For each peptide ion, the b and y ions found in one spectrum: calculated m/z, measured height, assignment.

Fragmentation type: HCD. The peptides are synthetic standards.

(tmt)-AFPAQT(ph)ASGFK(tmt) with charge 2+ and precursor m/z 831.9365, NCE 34
301.207 99 b1
376.276 79 y1
448.276 100 b2
523.344 9 y2
580.366 22 y3
616.366 13 b4
667.398 22 y4
738.435 46 y5
744.424 15 b5
1215.597 5 y9

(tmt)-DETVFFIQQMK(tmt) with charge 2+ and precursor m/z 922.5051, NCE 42
345.197 84 b1
376.276 57 y1
474.240 78 b2
507.316 31 y2
575.287 100 b3
635.375 16 y3
674.356 72 b4
763.433 13 y4
821.424 56 b5
876.517 6 y5
968.493 25 b6
1023.586 4 y6
1081.577 6 b7
1170.654 2 y7
1209.635 3 b8

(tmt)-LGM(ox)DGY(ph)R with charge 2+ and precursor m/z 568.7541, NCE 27
175.119 24 y1
343.254 25 b1
400.276 5 b2
475.170 100 y3
547.311 6 b3
590.197 6 y4
662.338 46 b4
719.360 6 b5
737.232 1 y5
794.254 10 y6
962.389 7 b6

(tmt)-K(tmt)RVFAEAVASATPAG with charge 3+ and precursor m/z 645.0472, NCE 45
147.076 9 y2
244.129 100 y3
372.268 11 b2^2+
421.802 3 b3^2+
495.337 4 b4^2+
530.855 8 b5^2+
595.377 97 b6^2+
630.895 98 b7^2+
680.429 53 b8^2+
715.948 30 b9^2+
759.464 18 b10^2+
1189.746 6 b6
1260.783 4 b7

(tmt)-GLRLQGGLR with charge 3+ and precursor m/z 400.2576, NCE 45
173.116 2 y3^2+
175.119 100 y1
278.692 18 b3^2+
287.192 85 b1
288.203 12 y2
335.234 3 b4^2+
345.224 10 y3
400.276 45 b2
402.246 46 y4
427.774 5 b6^2+
456.285 4 b7^2+
456.791 3 y8^2+
530.305 27 y5
556.377 1 b3
643.389 27 y6
669.461 5 b4

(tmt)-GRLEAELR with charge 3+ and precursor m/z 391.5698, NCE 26
175.119 20 y1
222.150 11 b2^2+
244.645 1 y4^2+
288.203 54 y2
343.213 14 b4^2+
378.732 8 b5^2+
417.246 9 y3
443.253 100 b6^2+
443.759 41 y7^2+
488.283 20 y4
499.795 18 b7^2+
617.325 6 y5
730.409 3 y6
885.499 1 b6

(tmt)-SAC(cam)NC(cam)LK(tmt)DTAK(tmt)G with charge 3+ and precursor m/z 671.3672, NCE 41
317.202 37 b1
388.239 30 b2
433.297 39 y2
504.334 34 y3
539.337 12 y6^2+
548.270 26 b3
595.879 14 y7^2+
605.382 100 y4
646.846 21 b7^2+
662.313 40 b4
675.894 17 y8^2+
704.360 83 b8^2+
720.409 60 y5
732.916 17 y9^2+
754.884 15 b9^2+
790.402 15 b10^2+
812.931 16 y10^2+
822.344 41 b5
848.450 18 y11^2+
935.428 31 b6
1077.667 12 y6
1190.751 4 y7
1292.686 5 b7
1407.713 8 b8

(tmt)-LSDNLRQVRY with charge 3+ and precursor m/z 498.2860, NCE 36
182.081 9 y1
338.182 9 y2
343.254 18 b1
417.751 3 y6^2+
430.286 18 b2
437.251 10 y3
464.774 16 b6^2+
474.772 37 y7^2+
528.804 17 b7^2+
545.313 100 b3
565.309 28 y4
575.802 5 y9^2+
578.338 17 b8^2+
659.356 50 b4
772.440 13 b5

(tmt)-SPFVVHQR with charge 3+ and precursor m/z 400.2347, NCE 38
175.119 55 y1
220.622 27 y3^2+
303.178 24 y2
317.202 100 b1
440.236 56 y3
539.305 37 y4
561.323 90 b3
638.373 13 y5
660.392 22 b4
759.460 4 b5
785.442 5 y6

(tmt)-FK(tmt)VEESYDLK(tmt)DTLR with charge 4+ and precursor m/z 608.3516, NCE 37
175.119 66 y1
288.203 7 y2
367.752 17 b2^2+
377.239 7 b1
389.251 76 y3
417.286 10 b3^2+
481.807 28 b4^2+
487.813 100 y6^2+
504.278 7 y4
545.327 3 y7^2+
546.329 28 b5^2+
589.845 24 b6^2+
626.859 3 y8^2+
643.043 17 b10^3+
670.375 14 y9^2+
671.376 10 b7^2+
681.385 97 b11^3+
685.389 10 y13^3+
715.068 24 b12^3+
728.890 76 b8^2+
734.896 10 y10^2+
752.763 31 b13^3+
785.432 3 b9^2+
799.417 7 y11^2+
848.951 7 y12^2+

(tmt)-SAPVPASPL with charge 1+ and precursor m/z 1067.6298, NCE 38
229.155 36 y2
316.187 15 y3
317.202 44 b1
388.239 100 b2
484.277 11 y5
485.292 40 b3
583.345 1 y6
584.361 59 b4
681.413 3 b5
752.450 10 b6
839.482 5 b7

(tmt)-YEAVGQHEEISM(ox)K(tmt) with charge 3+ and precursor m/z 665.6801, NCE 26
376.276 11 y1
507.764 33 b7^2+
523.311 11 y2
559.789 22 y7^2+
572.285 67 b8^2+
610.343 56 y3
636.807 100 b9^2+
693.349 67 b10^2+
723.427 22 y4
852.470 22 y5
877.462 22 b6
981.512 11 y6

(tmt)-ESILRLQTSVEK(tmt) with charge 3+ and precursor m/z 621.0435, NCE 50
253.163 55 y2^2+
359.213 49 b1
376.276 48 y1
414.761 6 b5^2+
446.245 93 b2
505.318 30 y2
559.329 100 b3
604.387 13 y3
629.372 7 b9^2+
672.413 44 b4
691.419 11 y4
792.466 10 y5
941.598 4 b6

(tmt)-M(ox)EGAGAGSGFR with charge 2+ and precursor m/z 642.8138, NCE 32
175.119 82 y1
322.187 5 y2
377.206 35 b1
379.209 14 y3
466.241 7 y4
506.248 45 b2
523.262 13 y5
563.270 8 b3
594.299 8 y6
651.321 27 y7
691.328 12 b5
722.358 15 y8
762.365 26 b6
779.379 100 y9
819.387 15 b7
906.419 23 b8
908.422 75 y10
963.440 32 b9
1110.509 25 b10